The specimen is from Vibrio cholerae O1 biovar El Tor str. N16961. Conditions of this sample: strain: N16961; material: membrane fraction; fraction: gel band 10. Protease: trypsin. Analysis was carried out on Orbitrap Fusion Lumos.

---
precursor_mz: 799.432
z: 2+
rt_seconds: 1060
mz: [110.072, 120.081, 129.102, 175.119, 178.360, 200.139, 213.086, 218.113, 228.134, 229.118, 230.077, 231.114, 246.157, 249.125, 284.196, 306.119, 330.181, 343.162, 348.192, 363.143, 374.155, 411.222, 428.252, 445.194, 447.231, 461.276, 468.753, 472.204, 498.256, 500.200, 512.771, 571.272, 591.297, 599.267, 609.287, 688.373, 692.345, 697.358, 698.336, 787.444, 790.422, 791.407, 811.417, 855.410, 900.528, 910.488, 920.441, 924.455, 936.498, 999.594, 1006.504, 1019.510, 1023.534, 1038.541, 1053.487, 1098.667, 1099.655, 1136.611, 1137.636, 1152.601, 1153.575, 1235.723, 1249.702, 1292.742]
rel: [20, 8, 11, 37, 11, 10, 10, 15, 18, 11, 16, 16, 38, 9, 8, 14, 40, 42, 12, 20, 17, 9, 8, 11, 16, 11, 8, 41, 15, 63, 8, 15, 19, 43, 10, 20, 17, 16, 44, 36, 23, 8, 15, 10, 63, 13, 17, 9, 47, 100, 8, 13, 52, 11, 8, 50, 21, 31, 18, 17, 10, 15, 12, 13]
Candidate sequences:
#1 (-17.03)-QGHGHVVIVQIGSQR | 99%
Chemical formula: C69H112N24O20
Matched intensity: 51%
Protein: Chemotaxis protein CheA (VC_2063, Q9KQD7)
Location: 712-726
Protein's organism: Vibrio cholerae
Neutral mass: 1596.849 Da
Order not shown by the fragments: Q1-H3, G12-Q14
Fragment ions:
mz,ion
110.07,Imm-H
175.12,y1
200.14,int. VQ-CO
228.13,int. VQ
306.12,b3
363.14,b4
447.23,y4
472.20,a5
500.20,b5
571.27,a6
599.27,b6
688.37,y6
698.34,b7
787.44,y7
790.42,p-H2O++
811.42,b8
900.53,y8
910.49,b9
999.59,y9
1038.54,b10
1098.67,y10
1235.72,y11
1292.74,y12
Likely interfering peptide: FTVLISPHVNKDAR (2+, m/z 798.95): y2 246.16, b2 249.13, b3 348.19, b4 461.28, y8 936.50, y9 1023.53, y10 1136.61, y11 1249.70